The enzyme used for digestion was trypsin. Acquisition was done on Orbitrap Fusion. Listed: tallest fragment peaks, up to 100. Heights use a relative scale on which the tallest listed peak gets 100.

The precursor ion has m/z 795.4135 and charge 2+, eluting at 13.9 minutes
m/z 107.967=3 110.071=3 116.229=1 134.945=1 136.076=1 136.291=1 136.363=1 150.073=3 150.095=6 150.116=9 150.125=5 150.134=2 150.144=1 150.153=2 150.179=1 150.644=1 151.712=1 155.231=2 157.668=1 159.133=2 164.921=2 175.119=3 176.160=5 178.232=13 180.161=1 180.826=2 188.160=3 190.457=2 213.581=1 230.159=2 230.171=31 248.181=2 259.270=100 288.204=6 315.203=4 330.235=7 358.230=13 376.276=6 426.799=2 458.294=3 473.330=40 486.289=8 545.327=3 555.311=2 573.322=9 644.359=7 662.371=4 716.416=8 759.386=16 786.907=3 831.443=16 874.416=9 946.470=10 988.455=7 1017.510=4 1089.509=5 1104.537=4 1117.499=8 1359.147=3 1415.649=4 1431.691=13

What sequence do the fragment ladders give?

In neutral form, the 2+ precursor at m/z 795.4135 has a mass of 1588.812 Da.

y series | from C-terminus | start H2O + H+ (19.018):
y1 376.276: +357.258 = K(+229.16)
y2 473.330: +97.054 = P
y4 716.416: +243.086 = possibly D + Q, or E + N, or G + W (order not shown)
y5 831.443: +115.027 = D
y6 946.470: +115.027 = a gap consistent with D
y7 1017.510: +71.040 = A
y8 1104.537: +87.027 = S
From: last y ion; to: whole peptide (MH+); difference: 485.28 = a gap consistent with Q + Q, after taking off the terminal +229.16

Reading the b ions from the N-terminus, with a proton (1.007) as the start:
b1 358.230: +357.223 = Q with the terminal +229.16
b2 486.289: +128.059 = Q
b3 573.322: +87.033 = S
b4 644.359: +71.037 = A
b5 759.386: +115.027 = a gap consistent with D
b6 874.416: +115.030 = D
b7 988.455: +114.039 = N
b8 1117.499: +129.044 = E
(MH+ - H2O) less the final b ion: 454.31 = possibly K(+229.16) + P (order not shown)

These singly charged ions give only part of the sequence: [TMT6plex]-QQSA<115.027>DNEPK[TMT6plex].

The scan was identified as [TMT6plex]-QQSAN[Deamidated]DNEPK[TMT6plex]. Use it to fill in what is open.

115.027: N[Deamidated], 115.027 by calculation
Total: 1588.810 Da calculated, 1588.812 Da from the precursor.

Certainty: 99%
Annotation: 230.171 (whole tag), 330.235 (a1), 358.230 (b1), 376.276 (y1), 458.294 (a2), 473.330 (y2), 486.289 (b2), 545.327 (a3), 555.311 (b3-H2O), 573.322 (b3), 644.359 (b4), 716.416 (y4), 759.386 (b5), 786.907 (parent-NH3 2+), 831.443 (y5), 874.416 (b6), 946.470 (y6), 988.455 (b7), 1017.510 (y7), 1089.509 (a8), 1104.537 (y8), 1117.499 (b8)